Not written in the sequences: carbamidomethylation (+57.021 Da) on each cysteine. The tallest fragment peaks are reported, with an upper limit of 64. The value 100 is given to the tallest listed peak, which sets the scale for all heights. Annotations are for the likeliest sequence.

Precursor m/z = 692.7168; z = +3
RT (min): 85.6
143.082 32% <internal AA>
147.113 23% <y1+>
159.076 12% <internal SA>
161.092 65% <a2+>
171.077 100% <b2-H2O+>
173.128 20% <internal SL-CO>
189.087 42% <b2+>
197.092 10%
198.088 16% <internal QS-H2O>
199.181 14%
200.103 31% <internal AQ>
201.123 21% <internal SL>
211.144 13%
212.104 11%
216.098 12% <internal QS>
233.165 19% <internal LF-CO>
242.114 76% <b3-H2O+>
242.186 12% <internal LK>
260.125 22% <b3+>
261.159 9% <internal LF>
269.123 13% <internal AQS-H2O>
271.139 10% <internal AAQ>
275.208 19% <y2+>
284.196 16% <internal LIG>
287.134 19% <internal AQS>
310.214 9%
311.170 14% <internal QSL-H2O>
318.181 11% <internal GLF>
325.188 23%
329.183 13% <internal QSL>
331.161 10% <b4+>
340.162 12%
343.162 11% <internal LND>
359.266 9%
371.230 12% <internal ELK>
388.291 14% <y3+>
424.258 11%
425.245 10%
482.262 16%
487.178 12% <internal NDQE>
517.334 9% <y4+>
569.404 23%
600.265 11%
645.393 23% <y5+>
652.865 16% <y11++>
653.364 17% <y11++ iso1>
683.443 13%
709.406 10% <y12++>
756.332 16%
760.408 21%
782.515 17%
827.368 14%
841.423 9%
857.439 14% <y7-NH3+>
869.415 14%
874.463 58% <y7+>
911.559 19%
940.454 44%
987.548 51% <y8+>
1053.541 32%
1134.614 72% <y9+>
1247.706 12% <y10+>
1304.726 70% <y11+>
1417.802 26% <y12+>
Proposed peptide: TSAAQSLIGLFLNDQELKK - 0.99
Modified residues: none
Elemental formula: C92H154N24O30
Share of listed intensity explained: 74%
Measured neutral mass: 2075.129 Da
Residues the ladder does not order: T1-S2, Q5-L7, N13-D14

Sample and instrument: Proteins were subjected to digestion with trypsin. Run on Q Exactive, fragmented with HCD.